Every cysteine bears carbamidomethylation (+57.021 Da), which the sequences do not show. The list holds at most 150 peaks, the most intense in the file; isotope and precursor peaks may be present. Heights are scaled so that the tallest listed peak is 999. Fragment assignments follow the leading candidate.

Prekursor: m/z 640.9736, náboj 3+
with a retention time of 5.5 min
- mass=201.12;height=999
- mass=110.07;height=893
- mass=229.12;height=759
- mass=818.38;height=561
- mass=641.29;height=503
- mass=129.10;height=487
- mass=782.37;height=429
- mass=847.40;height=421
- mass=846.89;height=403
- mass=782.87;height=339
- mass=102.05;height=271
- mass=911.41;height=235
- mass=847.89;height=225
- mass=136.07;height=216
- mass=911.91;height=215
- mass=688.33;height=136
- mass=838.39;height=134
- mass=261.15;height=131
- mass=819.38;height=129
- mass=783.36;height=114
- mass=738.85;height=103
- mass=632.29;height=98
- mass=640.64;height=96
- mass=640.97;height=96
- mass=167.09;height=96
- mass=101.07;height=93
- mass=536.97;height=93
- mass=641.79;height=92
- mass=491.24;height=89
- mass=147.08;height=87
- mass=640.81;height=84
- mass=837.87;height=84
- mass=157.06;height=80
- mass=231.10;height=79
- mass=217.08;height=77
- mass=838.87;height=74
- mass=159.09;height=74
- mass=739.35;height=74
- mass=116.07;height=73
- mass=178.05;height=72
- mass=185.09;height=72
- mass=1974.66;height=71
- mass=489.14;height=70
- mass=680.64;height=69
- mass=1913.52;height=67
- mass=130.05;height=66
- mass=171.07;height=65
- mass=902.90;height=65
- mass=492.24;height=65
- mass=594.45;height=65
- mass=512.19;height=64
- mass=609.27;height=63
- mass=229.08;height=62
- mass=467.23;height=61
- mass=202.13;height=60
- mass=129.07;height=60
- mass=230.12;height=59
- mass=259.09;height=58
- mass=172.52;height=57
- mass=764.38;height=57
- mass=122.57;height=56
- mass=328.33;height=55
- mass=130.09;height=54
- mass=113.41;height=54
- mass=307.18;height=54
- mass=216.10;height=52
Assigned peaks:
m/z 261.15: y2
m/z 491.24: y4
m/z 818.38: y7
m/z 688.33: y12 2+
m/z 738.85: y13 2+
m/z 782.37: y14 2+
m/z 846.89: y15 2+
m/z 911.41: y16 2+
m/z 229.12: b2
m/z 129.10: y1-H2O
m/z 130.09: y1-NH3
m/z 838.39: y15-NH3 2+
m/z 902.90: y16-NH3 2+
m/z 201.12: a2
m/z 217.08: int(ES)
m/z 231.10: int(TE)
m/z 101.07: imm Q
m/z 102.05: imm E
m/z 202.13: a2 isotope
m/z 739.35: y13 2+ isotope
m/z 782.87: y14 2+ isotope
m/z 819.38: y7 isotope
m/z 847.40: y15 2+ isotope
m/z 847.89: y15 2+ 2nd isotope
m/z 911.91: y16 2+ isotope
Best hit: VEESTTEQAKPTETENK
Conf.: confident, 99%
Next best: -
Modifications: none
Theoretical neutral mass: 1919.8960 Da
Error: +1.5 ppm
Explained intensity: 60%
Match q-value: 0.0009
Neutral mass: 1919.899 Da
Order not fixed by the main ion series: T6-K10, P11-E13, T14-E15, N16-K17

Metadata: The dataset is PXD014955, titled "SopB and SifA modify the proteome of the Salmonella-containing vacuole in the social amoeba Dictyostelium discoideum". Species in the dataset: Dictyostelium discoideum and Salmonella enterica subsp. enterica serovar Typhimurium str. 14028S. Recorded for this sample: fraction: gel slice 2. Digestion: trypsin. Data were collected with HCD fragmentation on Q Exactive.